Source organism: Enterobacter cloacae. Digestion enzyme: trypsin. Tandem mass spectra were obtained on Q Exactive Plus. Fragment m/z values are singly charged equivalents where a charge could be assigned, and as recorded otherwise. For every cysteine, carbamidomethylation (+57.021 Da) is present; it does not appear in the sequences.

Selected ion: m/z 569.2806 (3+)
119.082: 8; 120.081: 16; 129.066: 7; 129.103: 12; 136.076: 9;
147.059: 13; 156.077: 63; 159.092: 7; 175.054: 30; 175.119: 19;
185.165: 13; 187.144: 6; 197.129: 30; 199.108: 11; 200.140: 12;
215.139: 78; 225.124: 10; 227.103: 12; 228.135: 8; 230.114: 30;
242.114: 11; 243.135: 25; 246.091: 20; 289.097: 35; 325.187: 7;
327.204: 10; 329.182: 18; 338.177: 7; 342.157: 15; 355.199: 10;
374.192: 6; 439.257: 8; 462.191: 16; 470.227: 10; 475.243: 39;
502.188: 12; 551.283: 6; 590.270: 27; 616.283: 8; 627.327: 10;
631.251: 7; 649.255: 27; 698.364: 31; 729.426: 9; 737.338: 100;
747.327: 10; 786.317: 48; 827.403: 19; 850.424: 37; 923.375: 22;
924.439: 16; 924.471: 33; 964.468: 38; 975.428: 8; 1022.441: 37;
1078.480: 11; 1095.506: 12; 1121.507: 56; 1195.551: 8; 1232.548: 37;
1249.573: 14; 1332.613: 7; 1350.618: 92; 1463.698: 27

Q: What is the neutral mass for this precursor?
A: Subtract 1.00728 from the m/z and multiply the result by 3: 1704.820 Da.

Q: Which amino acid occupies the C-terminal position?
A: Histidine (H).

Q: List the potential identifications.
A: ELITQVVHHFCWH, high

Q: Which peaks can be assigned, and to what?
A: 156.08: y1 +H | 342.16: y2 +W | 502.19: y3 +C | 649.26: y4 +F | 786.32: y5 +H | 923.38: y6 +H | 462.19: y6++ | 1022.44: y7 +V | 1121.51: y8 +V | 1249.57: y9 +Q | 1350.62: y10 +T | 1463.70: y11 +I | 243.14: b2 +EL | 1232.55: y9-NH3 | 1332.61: y10-H2O | 225.12: b2-H2O | 439.26: b4-H2O | 215.14: a2 | 200.14: QV-CO internal | 228.14: QV internal | 230.11: TQ internal | 327.20: QVV internal | 329.18: TQV internal | 374.19: VHH internal | 120.08: immonium F | 159.09: immonium W

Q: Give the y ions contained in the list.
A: y1, y2, y3, y4, y5, y6, y7, y8, y9, y10 and y11.

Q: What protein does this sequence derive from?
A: Acetylornithine deacetylase (argE, A0ABD0BNF1), residues 371 to 383.